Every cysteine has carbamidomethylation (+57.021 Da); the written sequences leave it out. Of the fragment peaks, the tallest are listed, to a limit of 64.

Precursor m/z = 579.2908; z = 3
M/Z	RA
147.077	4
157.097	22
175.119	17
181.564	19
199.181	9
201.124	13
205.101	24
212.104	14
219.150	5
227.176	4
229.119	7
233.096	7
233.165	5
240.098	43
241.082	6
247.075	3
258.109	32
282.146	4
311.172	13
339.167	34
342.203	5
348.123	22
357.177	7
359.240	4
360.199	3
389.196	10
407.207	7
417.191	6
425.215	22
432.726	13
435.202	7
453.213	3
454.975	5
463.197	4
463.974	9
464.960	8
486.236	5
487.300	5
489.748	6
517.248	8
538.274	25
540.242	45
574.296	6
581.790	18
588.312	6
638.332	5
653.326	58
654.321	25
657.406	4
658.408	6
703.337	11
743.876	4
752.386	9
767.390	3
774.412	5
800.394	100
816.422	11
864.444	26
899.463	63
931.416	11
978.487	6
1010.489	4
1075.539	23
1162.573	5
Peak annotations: [(175.12, "y1"), (517.25, "y4"), (767.39, "y6"), (864.44, "y7"), (432.73, "y7^2+"), (978.49, "y8"), (489.75, "y8^2+"), (1075.54, "y9"), (538.27, "y9^2+"), (1162.57, "y10"), (581.79, "y10^2+"), (638.33, "y11^2+"), (752.39, "y13^2+"), (233.10, "b2"), (348.12, "b3"), (574.30, "b5"), (743.88, "y13-NH3^2+"), (205.10, "a2"), (342.20, "internal DIL")]
Best candidate: TMDILSPNPIHNNNR (confidence 99%)
Chemical formula: C72H118N24O24S
Calculated monoisotopic mass: 1734.8472 Da
Precursor mass error: +2.0 ppm
Intensity explained: 25%
Source protein: Lysophospholipase NTE1 (NTE1, Q04958)
Residues: 584-598
Taxon: Saccharomyces cerevisiae
Measured neutral mass: 1734.851 Da
Residues whose order the peaks leave open: T1-M2, I10-H11
Looks chimeric with: EQVFLDSYR (2+, m/z 578.79): b2 258.11, b3 357.18, y3 425.22, y4 540.24, y5 653.33, y6 800.39, y7 899.46

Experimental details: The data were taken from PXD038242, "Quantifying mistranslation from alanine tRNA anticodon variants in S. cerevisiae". The analysed material came from Saccharomyces cerevisiae. Peptides were produced with trypsin as the protease. Instrument and fragmentation method: Orbitrap Eclipse, HCD.